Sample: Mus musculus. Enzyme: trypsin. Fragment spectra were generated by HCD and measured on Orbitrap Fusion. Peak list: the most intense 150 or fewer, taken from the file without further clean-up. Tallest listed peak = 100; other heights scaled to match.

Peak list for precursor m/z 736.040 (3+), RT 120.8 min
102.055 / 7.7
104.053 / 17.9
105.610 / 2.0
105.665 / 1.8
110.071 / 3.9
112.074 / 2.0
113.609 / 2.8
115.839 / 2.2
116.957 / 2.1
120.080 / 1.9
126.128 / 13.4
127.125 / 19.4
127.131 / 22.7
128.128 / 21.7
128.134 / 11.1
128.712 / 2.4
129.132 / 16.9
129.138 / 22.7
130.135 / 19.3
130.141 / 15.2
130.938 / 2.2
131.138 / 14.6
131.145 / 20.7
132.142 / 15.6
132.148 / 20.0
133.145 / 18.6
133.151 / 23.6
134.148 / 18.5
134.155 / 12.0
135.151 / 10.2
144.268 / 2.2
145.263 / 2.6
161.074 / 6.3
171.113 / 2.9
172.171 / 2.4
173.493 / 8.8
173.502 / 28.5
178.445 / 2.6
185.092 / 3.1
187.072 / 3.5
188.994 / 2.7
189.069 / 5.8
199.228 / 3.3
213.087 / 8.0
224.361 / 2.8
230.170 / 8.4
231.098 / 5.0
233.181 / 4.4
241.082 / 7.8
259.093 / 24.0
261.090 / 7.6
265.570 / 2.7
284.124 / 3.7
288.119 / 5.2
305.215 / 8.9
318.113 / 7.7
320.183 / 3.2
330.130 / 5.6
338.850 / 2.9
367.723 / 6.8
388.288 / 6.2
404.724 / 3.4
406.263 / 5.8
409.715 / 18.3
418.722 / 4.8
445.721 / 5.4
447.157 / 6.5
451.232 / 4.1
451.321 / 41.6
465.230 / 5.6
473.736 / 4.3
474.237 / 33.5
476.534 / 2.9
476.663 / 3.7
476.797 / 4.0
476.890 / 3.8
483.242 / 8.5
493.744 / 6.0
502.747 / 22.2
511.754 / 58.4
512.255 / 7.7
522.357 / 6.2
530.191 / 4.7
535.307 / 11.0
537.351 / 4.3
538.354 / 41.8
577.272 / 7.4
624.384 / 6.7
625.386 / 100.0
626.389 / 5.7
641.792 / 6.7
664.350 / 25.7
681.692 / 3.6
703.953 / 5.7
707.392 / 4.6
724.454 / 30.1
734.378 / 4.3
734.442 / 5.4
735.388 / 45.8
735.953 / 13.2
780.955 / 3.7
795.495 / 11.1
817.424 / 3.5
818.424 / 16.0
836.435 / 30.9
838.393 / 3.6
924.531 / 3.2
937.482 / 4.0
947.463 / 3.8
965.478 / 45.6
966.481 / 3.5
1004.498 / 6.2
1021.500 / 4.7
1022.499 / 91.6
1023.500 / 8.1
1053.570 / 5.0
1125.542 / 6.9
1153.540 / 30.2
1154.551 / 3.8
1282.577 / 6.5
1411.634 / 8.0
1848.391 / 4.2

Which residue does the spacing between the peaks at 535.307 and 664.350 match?
A residue mass of 129.043, that of glutamate (E), matches the observed gap of 129.043.

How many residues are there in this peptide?
15 amino acid residues.

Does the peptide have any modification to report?
Yes: a TMTpro tag on the N-terminus and a TMTpro tag on K15.

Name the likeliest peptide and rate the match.
  [TMTpro]-TEEATEGMEEAVSSK[TMTpro] - 0.99

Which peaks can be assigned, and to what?
y1 451.321; y2 538.354; y3 625.386; y4 724.454; y5 795.495; y6 924.531; y7 1053.570; b1 406.263; b2 535.307; b3 664.350; b5 836.435; b6 965.478; b7 1022.499; b8 1153.540; b9 1282.577; b10 1411.634; b5-H2O 818.424; b6-H2O 947.463; b7-H2O 1004.498; a6 937.482; a8 1125.542; internal GM-CO 161.074; internal AV 171.113; internal EG 187.072; internal GM 189.069; internal TE-H2O 213.087; internal TE 231.098; internal EE-H2O 241.082; internal EE 259.093; internal ME 261.090; internal TEG 288.119; internal EGM 318.113; internal EEA 330.130; internal EGME 447.157; imm. E 102.055; imm. M 104.053; intact tag 305.215; tag reporter 126.128; tag reporter 127.125; tag reporter 127.131; tag reporter 128.128; tag reporter 128.134; tag reporter 129.132; tag reporter 129.138; tag reporter 130.135; tag reporter 130.141; tag reporter 131.138; tag reporter 131.145; tag reporter 132.142; tag reporter 132.148; tag reporter 133.145; tag reporter 133.151; tag reporter 134.148; tag reporter 134.155; tag reporter 135.151; y3 iso1 626.389; b6 iso1 966.481; b7 iso1 1023.500; b8 iso1 1154.551

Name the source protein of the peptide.
Nucleolar RNA helicase 2 (Ddx21, Q9JIK5), residues 40 to 54.

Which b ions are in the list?
b1, b2, b3, b5, b6, b7, b8, b9 and b10.